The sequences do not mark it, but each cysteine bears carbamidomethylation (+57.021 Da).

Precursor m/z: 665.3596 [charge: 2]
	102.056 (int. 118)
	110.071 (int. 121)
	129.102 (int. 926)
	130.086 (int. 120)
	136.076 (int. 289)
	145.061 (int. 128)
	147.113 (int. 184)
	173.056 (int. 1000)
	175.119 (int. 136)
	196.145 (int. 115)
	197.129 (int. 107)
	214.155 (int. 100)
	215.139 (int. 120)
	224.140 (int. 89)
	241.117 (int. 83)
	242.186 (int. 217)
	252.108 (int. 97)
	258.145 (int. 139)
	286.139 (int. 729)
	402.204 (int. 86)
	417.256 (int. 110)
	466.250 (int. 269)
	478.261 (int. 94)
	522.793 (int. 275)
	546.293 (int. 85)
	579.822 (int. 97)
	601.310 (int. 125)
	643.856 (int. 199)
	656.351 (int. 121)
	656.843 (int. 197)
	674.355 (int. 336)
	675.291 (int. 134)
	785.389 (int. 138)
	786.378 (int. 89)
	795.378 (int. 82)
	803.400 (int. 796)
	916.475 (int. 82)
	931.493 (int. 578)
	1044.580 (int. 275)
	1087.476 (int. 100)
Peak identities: y1 147.11, y3 417.26, y4 546.29, y5 674.36, y6 803.40, y6^2 402.20, y7 931.49, y7^2 466.25, y8 1044.58, y8^2 522.79, b1 173.06, b2 286.14, b5 656.35, y1-18 129.10, y1-17 130.09, y6-18 785.39, y6-17 786.38, a1 145.06, a2 258.15, precursor-17^2 656.84, internal-LK 242.19, Imm-E 102.06
Rank 1: (carb)-EILKEQENRK
Confidence: 99%
Modified residues: carbamylation on the N-terminus; Calculated monoisotopic mass: 1328.7048 Da; Intensity explained: 76%; Bonds covered: 8 of 9

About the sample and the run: In terms of species, the sample is from Homo sapiens. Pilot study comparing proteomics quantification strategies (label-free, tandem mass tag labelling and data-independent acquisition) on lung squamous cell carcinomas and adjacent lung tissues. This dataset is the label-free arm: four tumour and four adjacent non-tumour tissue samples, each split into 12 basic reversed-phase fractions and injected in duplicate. For digestion, trypsin was used. The spectra were recorded with HCD fragmentation.